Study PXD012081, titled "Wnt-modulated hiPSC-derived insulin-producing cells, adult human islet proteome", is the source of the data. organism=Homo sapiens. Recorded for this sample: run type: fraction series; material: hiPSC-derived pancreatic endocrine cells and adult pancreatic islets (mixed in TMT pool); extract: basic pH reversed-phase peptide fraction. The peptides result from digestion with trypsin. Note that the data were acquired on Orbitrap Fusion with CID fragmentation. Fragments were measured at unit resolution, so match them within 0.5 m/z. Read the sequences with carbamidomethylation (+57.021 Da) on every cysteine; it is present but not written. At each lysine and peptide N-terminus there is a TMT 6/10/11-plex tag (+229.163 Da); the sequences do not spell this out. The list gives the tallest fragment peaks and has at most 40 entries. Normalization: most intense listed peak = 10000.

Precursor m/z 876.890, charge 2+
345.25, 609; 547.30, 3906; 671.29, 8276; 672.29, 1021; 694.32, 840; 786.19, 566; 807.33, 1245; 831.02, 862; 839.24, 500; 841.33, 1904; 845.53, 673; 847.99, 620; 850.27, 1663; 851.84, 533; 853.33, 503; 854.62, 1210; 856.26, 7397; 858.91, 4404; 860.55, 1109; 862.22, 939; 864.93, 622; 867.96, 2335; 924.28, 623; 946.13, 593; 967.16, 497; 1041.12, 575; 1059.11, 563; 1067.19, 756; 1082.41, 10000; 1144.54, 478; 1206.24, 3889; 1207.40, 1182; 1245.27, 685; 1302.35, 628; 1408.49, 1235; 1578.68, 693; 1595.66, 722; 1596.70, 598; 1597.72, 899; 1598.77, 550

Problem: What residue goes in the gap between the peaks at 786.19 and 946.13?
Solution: Delta = 159.94; match: cysteine (C) with carbamidomethylation (residue mass 160.03).

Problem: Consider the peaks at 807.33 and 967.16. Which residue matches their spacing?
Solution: Subtraction gives 159.83, which matches the residue mass of cysteine (C) with carbamidomethylation (160.03).

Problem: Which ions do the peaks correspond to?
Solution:
  671.29 y5
  786.19 y6
  946.13 y7
  1206.24 y9
  1408.49 y11
  345.25 b1
  547.30 b3
  694.32 b4
  807.33 b5
  967.16 b6
  1082.41 b7
  1245.27 b8
  1302.35 b9
  1578.68 b11
  867.96 precursor-18^2+
  672.29 y5 isotope
  1207.40 y9 isotope

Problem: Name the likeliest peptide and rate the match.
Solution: DSDFLCDYGFER, near certain

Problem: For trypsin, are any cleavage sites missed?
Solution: No missed sites.

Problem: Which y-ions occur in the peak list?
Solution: y5, y6, y7, y9 and y11.

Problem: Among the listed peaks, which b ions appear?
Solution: b1, b3, b4, b5, b6, b7, b8, b9 and b11.

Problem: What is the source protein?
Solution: VPS10 domain-containing receptor SorCS2 (SORCS2, Q96PQ0), residues 703 to 714.